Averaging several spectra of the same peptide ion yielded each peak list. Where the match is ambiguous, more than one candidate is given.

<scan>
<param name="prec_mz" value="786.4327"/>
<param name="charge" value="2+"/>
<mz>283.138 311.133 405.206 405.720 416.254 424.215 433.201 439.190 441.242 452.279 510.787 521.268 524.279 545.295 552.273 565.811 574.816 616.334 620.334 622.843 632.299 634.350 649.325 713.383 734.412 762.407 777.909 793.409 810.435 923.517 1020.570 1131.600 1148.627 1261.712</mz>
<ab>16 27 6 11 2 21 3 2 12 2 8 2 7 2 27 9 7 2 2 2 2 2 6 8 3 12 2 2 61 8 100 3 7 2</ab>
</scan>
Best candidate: FYLQPLPPAEAVAR - almost certain, 99%
Mods: none | Formula: C75H114N18O19 | Monoisotopic mass: 1570.8508 Da | Order taken from the database: F1-Y2, A11-R14
Assignments:
* 283.14 = a2
* 311.13 = b2
* 405.21 = internal YLQ
* 405.72 = y8^2
* 416.25 = y4
* 424.22 = b3
* 452.28 = internal LQPL
* 510.79 = y10^2
* 524.28 = a4
* 545.30 = y5
* 552.27 = b4
* 565.81 = y11-H2O^2
* 574.82 = y11^2
* 616.33 = y6
* 622.84 = y12-NH3^2
* 632.30 = b5-NH3
* 649.33 = b5
* 713.38 = y7
* 734.41 = a6
* 762.41 = b6
* 777.91 = p-NH3^2
* 793.41 = y8-NH3
* 810.44 = y8
* 923.52 = y9
* 1020.57 = y10
* 1131.60 = y11-NH3
* 1148.63 = y11
* 1261.71 = y12

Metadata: Sample source (organism): Zea mays. Note that fragmentation was by CID.